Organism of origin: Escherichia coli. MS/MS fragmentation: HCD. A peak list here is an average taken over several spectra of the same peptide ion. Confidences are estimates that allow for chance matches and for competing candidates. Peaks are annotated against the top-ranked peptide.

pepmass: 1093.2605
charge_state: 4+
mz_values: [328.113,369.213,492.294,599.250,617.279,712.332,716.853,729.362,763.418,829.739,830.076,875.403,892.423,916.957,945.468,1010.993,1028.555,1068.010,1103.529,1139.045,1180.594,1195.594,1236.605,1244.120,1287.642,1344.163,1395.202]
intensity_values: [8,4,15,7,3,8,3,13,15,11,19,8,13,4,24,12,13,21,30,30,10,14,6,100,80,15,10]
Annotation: 492.294: y4, 763.418: y6, 716.853: y12²⁺, 916.957: y15²⁺, 945.468: y16²⁺, 1010.993: y17²⁺, 1068.010: y18²⁺, 712.332: y18³⁺, 1103.529: y19²⁺, 1139.045: y20²⁺, 1195.594: y21²⁺, 1244.120: y22²⁺, 829.739: y22³⁺, 1287.642: y23²⁺, 1344.163: y24²⁺, 599.250: b6-H2O, 875.403: b8-H2O, 369.213: SPLA internal, 830.076: y22³⁺ isotope
Sequences that fit:
1) LEAGMN[Deamidated]LYGQEMDETISPLAANMGWTIAWEPADRDFIGR (prob. 0.80)
2) LEAGMNLYGQ[Deamidated]EMDETISPLAANMGWTIAWEPADRDFIGR (prob. 0.10)
These differ only in where the modification sits.
Source protein: Aminomethyltransferase (gcvT, P27248)
Position in protein: 229-267
Organism: Escherichia coli